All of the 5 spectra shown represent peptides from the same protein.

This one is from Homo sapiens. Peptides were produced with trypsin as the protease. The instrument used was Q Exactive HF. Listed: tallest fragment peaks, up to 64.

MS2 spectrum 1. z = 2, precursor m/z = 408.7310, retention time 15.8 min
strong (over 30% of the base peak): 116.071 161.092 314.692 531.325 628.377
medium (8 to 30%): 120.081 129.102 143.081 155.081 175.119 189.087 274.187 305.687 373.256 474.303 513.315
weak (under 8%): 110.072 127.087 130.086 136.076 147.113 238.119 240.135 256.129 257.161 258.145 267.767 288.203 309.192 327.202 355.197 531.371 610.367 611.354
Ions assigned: 175.119 y1; 274.187 y2; 373.256 y3; 474.303 y4; 531.325 y5; 628.377 y6; 314.692 y6++; 189.087 b2; 257.161 y2-NH3; 513.315 y5-H2O; 610.367 y6-H2O; 611.354 y6-NH3; 305.687 y6-H2O++; 161.092 a2; 258.145 a3; 127.087 internal PG-CO; 155.081 internal PG; 238.119 internal TPG-H2O; 256.129 internal TPG; 355.197 internal PGTV
Shortlist:
1. STPGTVVR: very strong, 99%

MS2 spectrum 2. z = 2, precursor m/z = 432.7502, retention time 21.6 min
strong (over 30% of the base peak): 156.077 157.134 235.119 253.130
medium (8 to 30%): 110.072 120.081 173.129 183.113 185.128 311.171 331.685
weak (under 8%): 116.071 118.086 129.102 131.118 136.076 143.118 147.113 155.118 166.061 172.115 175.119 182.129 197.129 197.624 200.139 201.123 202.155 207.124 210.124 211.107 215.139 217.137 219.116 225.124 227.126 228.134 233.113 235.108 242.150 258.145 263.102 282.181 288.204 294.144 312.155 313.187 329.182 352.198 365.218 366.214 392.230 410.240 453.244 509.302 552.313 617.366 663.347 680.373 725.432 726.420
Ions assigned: 156.077 y1; 253.130 y2; 352.198 y3; 453.244 y4; 227.126 y4++; 552.313 y5; 680.373 y6; 185.128 b2; 313.187 b3; 235.119 y2-H2O; 663.347 y6-NH3; 331.685 y6-H2O++; 157.134 a2; 173.129 internal VT-CO; 183.113 internal VT-H2O; 197.129 internal VP; 200.139 internal QV-CO; 201.123 internal VT; 228.134 internal QV; 242.150 internal LQ; 311.171 internal QVT-H2O; 329.182 internal QVT; 110.072 Imm-H
Shortlist:
1. ALQVTVPH: very strong, 99%

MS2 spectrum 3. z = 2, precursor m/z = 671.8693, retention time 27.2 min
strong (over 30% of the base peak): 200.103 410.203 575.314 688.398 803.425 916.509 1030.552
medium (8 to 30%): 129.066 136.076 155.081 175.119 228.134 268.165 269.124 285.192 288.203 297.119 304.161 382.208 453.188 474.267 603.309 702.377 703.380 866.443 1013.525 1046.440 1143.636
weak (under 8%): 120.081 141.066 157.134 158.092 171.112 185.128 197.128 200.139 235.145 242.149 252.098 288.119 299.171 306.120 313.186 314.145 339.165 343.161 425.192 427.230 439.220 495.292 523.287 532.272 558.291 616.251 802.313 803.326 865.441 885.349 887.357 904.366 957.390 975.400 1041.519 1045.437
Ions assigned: 175.119 y1; 288.203 y2; 474.267 y4; 575.314 y5; 688.398 y6; 803.425 y7; 916.509 y8; 1030.552 y9; 1143.636 y10; 129.066 b2; 200.103 b3; 313.186 b4; 427.230 b5; 158.092 y1-NH3; 558.291 y5-NH3; 1013.525 y9-NH3; 410.203 b5-NH3; 523.287 b6-NH3; 285.192 a4; 157.134 internal AL-CO; 185.128 internal AL; 200.139 internal LN-CO; 228.134 internal LN; 242.149 internal GAL; 288.119 internal TGQ(+0.98); 299.171 internal ALN; 343.161 internal NLD
Shortlist:
1. AGALNLDITGQ(+0.98)LR: very strong, 98%

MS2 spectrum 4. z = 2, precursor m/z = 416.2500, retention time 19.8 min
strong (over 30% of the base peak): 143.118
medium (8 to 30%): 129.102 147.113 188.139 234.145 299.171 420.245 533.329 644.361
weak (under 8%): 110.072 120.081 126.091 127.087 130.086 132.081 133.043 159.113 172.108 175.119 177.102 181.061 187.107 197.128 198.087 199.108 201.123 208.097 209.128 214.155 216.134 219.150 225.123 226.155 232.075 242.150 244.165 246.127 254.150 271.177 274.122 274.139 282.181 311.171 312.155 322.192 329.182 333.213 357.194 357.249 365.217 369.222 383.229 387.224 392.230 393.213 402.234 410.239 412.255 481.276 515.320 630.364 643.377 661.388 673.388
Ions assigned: 147.113 y1; 234.145 y2; 333.213 y3; 420.245 y4; 533.329 y5; 661.388 y6; 299.171 b2; 412.255 b3; 129.102 y1-H2O; 130.086 y1-NH3; 216.134 y2-H2O; 402.234 y4-H2O; 515.320 y5-H2O; 643.377 y6-H2O; 644.361 y6-NH3; 322.192 y6-H2O++; 481.276 b4-H2O; 143.118 a1; 271.177 a2; 159.113 internal SV-CO; 187.107 internal SV; 201.123 internal LS; 214.155 internal QL-CO; 242.150 internal QL; 274.139 internal SVS; 311.171 internal QLS-H2O; 329.182 internal QLS; 387.224 internal LSVS
Shortlist:
1. (+57.02)-LQLSVSK: strong, 90%

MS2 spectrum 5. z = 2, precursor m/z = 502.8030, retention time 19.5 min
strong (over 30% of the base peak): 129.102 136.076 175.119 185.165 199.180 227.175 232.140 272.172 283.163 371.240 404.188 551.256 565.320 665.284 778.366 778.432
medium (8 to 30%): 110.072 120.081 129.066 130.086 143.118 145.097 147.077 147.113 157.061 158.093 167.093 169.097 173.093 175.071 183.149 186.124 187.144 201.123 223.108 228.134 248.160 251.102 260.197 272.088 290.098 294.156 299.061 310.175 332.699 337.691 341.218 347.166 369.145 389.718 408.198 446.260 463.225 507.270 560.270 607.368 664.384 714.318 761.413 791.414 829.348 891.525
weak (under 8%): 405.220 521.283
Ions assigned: 175.119 y1; 272.172 y2; 371.240 y3; 565.320 y4; 283.163 y4++; 664.384 y5; 332.699 y5++; 778.432 y6; 389.718 y6++; 446.260 y7++; 227.175 b2; 341.218 b3; 158.093 y1-NH3; 761.413 y6-NH3; 199.180 a2; 408.198 internal NVH(+57.02); 507.270 internal NVH(+57.02)V; 521.283 internal LNVH(+57.02); 110.072 Imm-H
Shortlist:
1. ILNVH(+57.02)VPR: strong, 90%

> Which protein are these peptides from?
BPI fold-containing family B member 2 (BPIFB2, Q8N4F0).

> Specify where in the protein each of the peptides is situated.
STPGTVVR (21-28), ALQVTVPH (48-55), ILNVHVPR (71-78), AGALNLDITGQLR (274-286), LQLSVSK (366-372).

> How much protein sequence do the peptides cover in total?
44 of the 458 residues, or 10%.